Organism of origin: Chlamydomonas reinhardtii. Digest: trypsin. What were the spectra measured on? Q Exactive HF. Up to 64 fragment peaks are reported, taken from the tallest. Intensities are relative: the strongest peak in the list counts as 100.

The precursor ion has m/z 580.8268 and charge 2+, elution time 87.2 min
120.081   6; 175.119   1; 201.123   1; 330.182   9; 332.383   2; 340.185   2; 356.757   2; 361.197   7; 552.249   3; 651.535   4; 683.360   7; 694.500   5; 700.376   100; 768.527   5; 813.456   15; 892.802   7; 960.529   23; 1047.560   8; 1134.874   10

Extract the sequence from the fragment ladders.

With a charge of 2+, the precursor at m/z 580.8268 amounts to 1159.639 Da as a neutral molecule.

The y series is read from the C-terminus and starts from water plus a proton (19.018):
y1 175.119: +156.101 = R
y2 361.197: +186.078 = W
y 700.376: +339.179 = a gap, not read here
y 813.456: +113.080 = L/I
y 960.529: +147.073 = F
y 1047.560: +87.031 = S
Interval from the last y ion to the full peptide (MH+): 113.09 = L/I

Sequence with mass gaps: LSFL[339.179]WR. L = Leu or Ile.

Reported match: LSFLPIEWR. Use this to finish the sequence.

PIE weighs 339.179, for the gap of 339.179.
The whole peptide comes to 1159.639 Da, against 1159.639 measured.

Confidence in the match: 0.99
What each peak is:
* 120.081 = imm. F
* 175.119 = y1
* 201.123 = b2
* 330.182 = b3-H2O
* 340.185 = int(PIE)
* 361.197 = y2
* 700.376 = y5
* 813.456 = y6
* 960.529 = y7
* 1047.560 = y8